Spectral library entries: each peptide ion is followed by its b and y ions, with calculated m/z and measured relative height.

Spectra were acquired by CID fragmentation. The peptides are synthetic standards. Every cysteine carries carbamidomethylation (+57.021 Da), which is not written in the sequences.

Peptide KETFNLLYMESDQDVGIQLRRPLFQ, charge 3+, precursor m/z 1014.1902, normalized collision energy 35
m/z=359.193 rel=1 annotation=b3+
m/z=367.198 rel=1 annotation=b6++
m/z=407.229 rel=1 annotation=y3+
m/z=423.740 rel=1 annotation=b7++
m/z=465.288 rel=1 annotation=y7++
m/z=504.282 rel=2 annotation=y4+
m/z=505.271 rel=1 annotation=b8++
m/z=506.261 rel=2 annotation=b4+
m/z=529.317 rel=2 annotation=y8++
m/z=570.792 rel=2 annotation=b9++
m/z=585.859 rel=3 annotation=y9++
m/z=614.370 rel=3 annotation=y10++
m/z=620.304 rel=3 annotation=b5+
m/z=660.383 rel=3 annotation=y5+
m/z=663.904 rel=67 annotation=y11++
m/z=678.829 rel=2 annotation=b11++
m/z=721.417 rel=6 annotation=y12++
m/z=733.388 rel=6 annotation=b6+
m/z=736.342 rel=3 annotation=b12++
m/z=785.447 rel=66 annotation=y13++
m/z=800.372 rel=3 annotation=b13++
m/z=816.484 rel=3 annotation=y6+
m/z=842.960 rel=14 annotation=y14++
m/z=846.472 rel=14 annotation=b7+
m/z=857.885 rel=5 annotation=b14++
m/z=886.476 rel=29 annotation=y15++
m/z=907.419 rel=4 annotation=b15++
m/z=929.568 rel=6 annotation=y7+
m/z=935.930 rel=6 annotation=b16++
m/z=950.997 rel=23 annotation=y16++
m/z=992.472 rel=18 annotation=b17++
m/z=1016.518 rel=2 annotation=y17++
m/z=1056.501 rel=5 annotation=b18++
m/z=1057.626 rel=6 annotation=y8+
m/z=1098.049 rel=100 annotation=y18++
m/z=1113.043 rel=3 annotation=b19++
m/z=1140.576 rel=8 annotation=b9+
m/z=1154.591 rel=80 annotation=y19++
m/z=1170.711 rel=4 annotation=y9+
m/z=1191.094 rel=5 annotation=b20++
m/z=1211.133 rel=19 annotation=y20++
m/z=1227.732 rel=4 annotation=y10+
m/z=1268.155 rel=38 annotation=y21++
m/z=1269.618 rel=22 annotation=b10+
m/z=1317.671 rel=4 annotation=b22++
m/z=1326.800 rel=10 annotation=y11+
m/z=1341.689 rel=27 annotation=y22++
m/z=1356.650 rel=3 annotation=b11+
m/z=1374.213 rel=3 annotation=b23++
m/z=1392.213 rel=41 annotation=y23++
m/z=1447.747 rel=30 annotation=b24++
m/z=1456.734 rel=45 annotation=y24++
m/z=1471.677 rel=12 annotation=b12+
m/z=1569.886 rel=3 annotation=y13+
m/z=1684.913 rel=1 annotation=y14+
m/z=1714.763 rel=5 annotation=b14+

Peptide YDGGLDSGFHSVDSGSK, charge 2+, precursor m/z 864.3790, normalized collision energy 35
m/z=279.098 rel=1 annotation=b2+
m/z=291.166 rel=2 annotation=y3+
m/z=378.198 rel=32 annotation=y4+
m/z=393.140 rel=2 annotation=b4+
m/z=408.696 rel=1 annotation=y8++
m/z=493.225 rel=12 annotation=y5+
m/z=510.741 rel=1 annotation=y10++
m/z=525.220 rel=3 annotation=b10++
m/z=554.257 rel=8 annotation=y11++
m/z=568.736 rel=1 annotation=b11++
m/z=592.294 rel=4 annotation=y6+
m/z=611.770 rel=5 annotation=y12++
m/z=618.270 rel=5 annotation=b12++
m/z=621.251 rel=12 annotation=b6+
m/z=668.312 rel=5 annotation=y13++
m/z=675.784 rel=2 annotation=b13++
m/z=679.326 rel=28 annotation=y7+
m/z=696.823 rel=5 annotation=y14++
m/z=708.284 rel=2 annotation=b7+
m/z=719.299 rel=2 annotation=b14++
m/z=725.334 rel=100 annotation=y15++
m/z=747.810 rel=3 annotation=b15++
m/z=765.305 rel=3 annotation=b8+
m/z=782.847 rel=6 annotation=y16++
m/z=791.326 rel=1 annotation=b16++
m/z=816.385 rel=31 annotation=y8+
m/z=912.373 rel=4 annotation=b9+
m/z=963.453 rel=9 annotation=y9+
m/z=1020.474 rel=20 annotation=y10+
m/z=1049.432 rel=17 annotation=b10+
m/z=1107.506 rel=42 annotation=y11+
m/z=1136.464 rel=7 annotation=b11+
m/z=1222.533 rel=25 annotation=y12+
m/z=1235.533 rel=5 annotation=b12+
m/z=1335.618 rel=2 annotation=y13+
m/z=1350.560 rel=36 annotation=b13+
m/z=1437.592 rel=3 annotation=b14+
m/z=1449.661 rel=2 annotation=y15+
m/z=1494.613 rel=2 annotation=b15+
m/z=1581.645 rel=3 annotation=b16+

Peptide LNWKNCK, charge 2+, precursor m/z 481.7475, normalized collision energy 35
m/z=147.113 rel=2 annotation=y1+
m/z=228.134 rel=26 annotation=b2+
m/z=275.144 rel=2 annotation=y4++
m/z=307.143 rel=8 annotation=y2+
m/z=368.184 rel=23 annotation=y5++
m/z=408.695 rel=5 annotation=b6++
m/z=414.214 rel=11 annotation=b3+
m/z=421.186 rel=43 annotation=y3+
m/z=425.205 rel=91 annotation=y6++
m/z=542.309 rel=2 annotation=b4+
m/z=549.281 rel=40 annotation=y4+
m/z=656.352 rel=5 annotation=b5+
m/z=735.361 rel=100 annotation=y5+
m/z=816.382 rel=6 annotation=b6+
m/z=849.404 rel=9 annotation=y6+

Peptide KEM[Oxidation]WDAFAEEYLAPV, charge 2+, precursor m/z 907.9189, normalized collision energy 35
m/z=286.176 rel=3 annotation=y3+
m/z=405.180 rel=2 annotation=b3+
m/z=562.324 rel=2 annotation=y5+
m/z=591.260 rel=2 annotation=b4+
m/z=691.366 rel=4 annotation=y6+
m/z=706.286 rel=4 annotation=b5+
m/z=708.792 rel=6 annotation=b11++
m/z=765.334 rel=13 annotation=b12++
m/z=777.324 rel=7 annotation=b6+
m/z=800.853 rel=73 annotation=b13++
m/z=820.409 rel=4 annotation=y7+
m/z=849.379 rel=10 annotation=b14++
m/z=891.446 rel=9 annotation=y8+
m/z=924.392 rel=8 annotation=b7+
m/z=995.429 rel=5 annotation=b8+
m/z=1038.514 rel=3 annotation=y9+
m/z=1109.551 rel=2 annotation=y10+
m/z=1124.472 rel=6 annotation=b9+
m/z=1253.514 rel=6 annotation=b10+
m/z=1416.578 rel=5 annotation=b11+
m/z=1529.662 rel=17 annotation=b12+
m/z=1600.699 rel=100 annotation=b13+

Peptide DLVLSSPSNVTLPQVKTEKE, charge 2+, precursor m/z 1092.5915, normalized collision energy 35
m/z=328.187 rel=3 annotation=b3+
m/z=405.198 rel=1 annotation=y3+
m/z=441.271 rel=2 annotation=b4+
m/z=506.246 rel=8 annotation=y4+
m/z=528.303 rel=1 annotation=b5+
m/z=586.830 rel=2 annotation=y10++
m/z=615.335 rel=1 annotation=b6+
m/z=634.341 rel=14 annotation=y5+
m/z=712.388 rel=2 annotation=b7+
m/z=733.409 rel=7 annotation=y6+
m/z=736.901 rel=2 annotation=y13++
m/z=785.428 rel=11 annotation=y14++
m/z=799.420 rel=2 annotation=b8+
m/z=828.944 rel=10 annotation=y15++
m/z=861.468 rel=5 annotation=y7+
m/z=872.460 rel=14 annotation=y16++
m/z=913.463 rel=7 annotation=b9+
m/z=929.002 rel=41 annotation=y17++
m/z=955.017 rel=9 annotation=b18++
m/z=958.520 rel=100 annotation=y8+
m/z=978.536 rel=12 annotation=y18++
m/z=1012.531 rel=13 annotation=b10+
m/z=1019.065 rel=39 annotation=b19++
m/z=1035.078 rel=47 annotation=y19++
m/z=1071.604 rel=14 annotation=y9+
m/z=1113.579 rel=3 annotation=b11+
m/z=1172.652 rel=25 annotation=y10+
m/z=1226.663 rel=9 annotation=b12+
m/z=1271.721 rel=6 annotation=y11+
m/z=1323.715 rel=2 annotation=b13+
m/z=1385.763 rel=4 annotation=y12+
m/z=1451.774 rel=2 annotation=b14+
m/z=1472.796 rel=4 annotation=y13+
m/z=1550.842 rel=3 annotation=b15+
m/z=1569.848 rel=37 annotation=y14+
m/z=1656.880 rel=14 annotation=y15+
m/z=1678.937 rel=1 annotation=b16+
m/z=1743.912 rel=11 annotation=y16+
m/z=1779.985 rel=2 annotation=b17+
m/z=1856.996 rel=2 annotation=y17+
m/z=1909.028 rel=4 annotation=b18+

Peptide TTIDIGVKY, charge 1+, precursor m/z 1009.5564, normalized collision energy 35
m/z=310.176 rel=16 annotation=y2+
m/z=409.245 rel=14 annotation=y3+
m/z=431.214 rel=30 annotation=b4+
m/z=466.266 rel=55 annotation=y4+
m/z=544.298 rel=12 annotation=b5+
m/z=579.350 rel=100 annotation=y5+
m/z=601.319 rel=34 annotation=b6+
m/z=694.377 rel=36 annotation=y6+
m/z=700.388 rel=97 annotation=b7+
m/z=807.461 rel=18 annotation=y7+
m/z=828.483 rel=84 annotation=b8+
m/z=908.509 rel=1 annotation=y8+

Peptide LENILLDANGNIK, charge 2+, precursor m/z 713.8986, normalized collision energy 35
m/z=243.134 rel=6 annotation=b2+
m/z=260.197 rel=3 annotation=y2+
m/z=357.177 rel=20 annotation=b3+
m/z=374.240 rel=3 annotation=y3+
m/z=431.261 rel=12 annotation=y4+
m/z=470.261 rel=27 annotation=b4+
m/z=545.304 rel=18 annotation=y5+
m/z=583.345 rel=40 annotation=b5+
m/z=592.835 rel=7 annotation=y11++
m/z=616.341 rel=23 annotation=y6+
m/z=657.357 rel=2 annotation=y12++
m/z=696.429 rel=59 annotation=b6+
m/z=731.368 rel=88 annotation=y7+
m/z=811.456 rel=13 annotation=b7+
m/z=844.452 rel=100 annotation=y8+
m/z=882.493 rel=10 annotation=b8+
m/z=957.536 rel=95 annotation=y9+
m/z=996.536 rel=7 annotation=b9+
m/z=1053.557 rel=4 annotation=b10+
m/z=1070.620 rel=9 annotation=y10+
m/z=1167.600 rel=6 annotation=b11+
m/z=1184.663 rel=18 annotation=y11+
m/z=1280.684 rel=13 annotation=b12+

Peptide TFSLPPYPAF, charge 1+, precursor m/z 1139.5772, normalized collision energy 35
m/z=497.239 rel=1 annotation=y4+
m/z=594.292 rel=2 annotation=y5+
m/z=691.345 rel=100 annotation=y6+
m/z=804.429 rel=6 annotation=y7+
m/z=806.408 rel=17 annotation=b7+
m/z=891.461 rel=2 annotation=y8+
m/z=974.498 rel=8 annotation=b9+

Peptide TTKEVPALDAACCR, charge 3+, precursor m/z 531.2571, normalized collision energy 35
m/z=175.119 rel=3 annotation=y1+
m/z=230.624 rel=2 annotation=b4++
m/z=248.094 rel=4 annotation=y3++
m/z=283.612 rel=8 annotation=y4++
m/z=319.131 rel=13 annotation=y5++
m/z=328.684 rel=1 annotation=b6++
m/z=331.198 rel=2 annotation=b3+
m/z=335.150 rel=11 annotation=y2+
m/z=364.203 rel=3 annotation=b7++
m/z=376.644 rel=25 annotation=y6++
m/z=420.745 rel=24 annotation=b8++
m/z=433.186 rel=12 annotation=y7++
m/z=460.240 rel=5 annotation=b4+
m/z=468.705 rel=8 annotation=y8++
m/z=478.258 rel=52 annotation=b9++
m/z=495.180 rel=100 annotation=y3+
m/z=513.777 rel=62 annotation=b10++
m/z=517.231 rel=18 annotation=y9++
m/z=549.295 rel=34 annotation=b11++
m/z=559.309 rel=17 annotation=b5+
m/z=566.217 rel=56 annotation=y4+
m/z=629.311 rel=32 annotation=b12++
m/z=631.287 rel=4 annotation=y11++
m/z=637.254 rel=23 annotation=y5+
m/z=656.361 rel=3 annotation=b6+
m/z=695.334 rel=3 annotation=y12++
m/z=709.326 rel=7 annotation=b13++
m/z=727.398 rel=15 annotation=b7+
m/z=745.858 rel=5 annotation=y13++
m/z=752.281 rel=27 annotation=y6+
m/z=840.483 rel=12 annotation=b8+
m/z=865.365 rel=1 annotation=y7+
m/z=955.509 rel=6 annotation=b9+
m/z=1026.547 rel=2 annotation=b10+

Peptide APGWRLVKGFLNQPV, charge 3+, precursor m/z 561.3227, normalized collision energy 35
m/z=215.139 rel=29 annotation=y2+
m/z=454.777 rel=2 annotation=b8++
m/z=613.364 rel=5 annotation=b11++
m/z=670.385 rel=12 annotation=b12++
m/z=717.393 rel=4 annotation=y6+
m/z=734.415 rel=100 annotation=b13++
m/z=757.436 rel=11 annotation=y13++
m/z=780.452 rel=5 annotation=b7+

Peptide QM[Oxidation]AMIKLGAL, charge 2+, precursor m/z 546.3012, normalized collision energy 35
m/z=203.139 rel=6 annotation=y2+
m/z=260.160 rel=8 annotation=y3+
m/z=276.101 rel=3 annotation=b2+
m/z=373.245 rel=12 annotation=y4+
m/z=408.754 rel=2 annotation=y8++
m/z=416.725 rel=12 annotation=b7++
m/z=478.179 rel=4 annotation=b4+
m/z=480.754 rel=18 annotation=b9++
m/z=482.272 rel=4 annotation=y9++
m/z=501.340 rel=100 annotation=y5+
m/z=591.263 rel=10 annotation=b5+
m/z=614.424 rel=51 annotation=y6+
m/z=719.358 rel=3 annotation=b6+
m/z=745.464 rel=7 annotation=y7+
m/z=816.501 rel=17 annotation=y8+
m/z=832.442 rel=17 annotation=b7+
m/z=889.463 rel=2 annotation=b8+
m/z=960.501 rel=2 annotation=b9+

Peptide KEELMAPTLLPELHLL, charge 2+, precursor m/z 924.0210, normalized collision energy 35
m/z=382.245 rel=7 annotation=y3+
m/z=387.187 rel=2 annotation=b3+
m/z=495.329 rel=7 annotation=y4+
m/z=500.271 rel=4 annotation=b4+
m/z=573.350 rel=2 annotation=y10++
m/z=624.372 rel=2 annotation=y5+
m/z=631.312 rel=18 annotation=b5+
m/z=674.389 rel=5 annotation=y12++
m/z=676.860 rel=3 annotation=b12++
m/z=702.349 rel=55 annotation=b6+
m/z=721.424 rel=65 annotation=y6+
m/z=730.931 rel=2 annotation=y13++
m/z=733.402 rel=2 annotation=b13++
m/z=795.452 rel=2 annotation=y14++
m/z=799.402 rel=5 annotation=b7+
m/z=801.932 rel=85 annotation=b14++
m/z=834.508 rel=29 annotation=y7+
m/z=858.474 rel=85 annotation=b15++
m/z=859.974 rel=8 annotation=y15++
m/z=900.450 rel=7 annotation=b8+
m/z=947.592 rel=4 annotation=y8+
m/z=1013.534 rel=22 annotation=b9+
m/z=1048.640 rel=3 annotation=y9+
m/z=1126.618 rel=76 annotation=b10+
m/z=1145.693 rel=100 annotation=y10+
m/z=1216.730 rel=36 annotation=y11+
m/z=1347.771 rel=13 annotation=y12+
m/z=1352.713 rel=14 annotation=b12+
m/z=1460.854 rel=5 annotation=y13+
m/z=1465.797 rel=22 annotation=b13+
m/z=1589.897 rel=3 annotation=y14+
m/z=1602.856 rel=1 annotation=b14+
m/z=1718.940 rel=2 annotation=y15+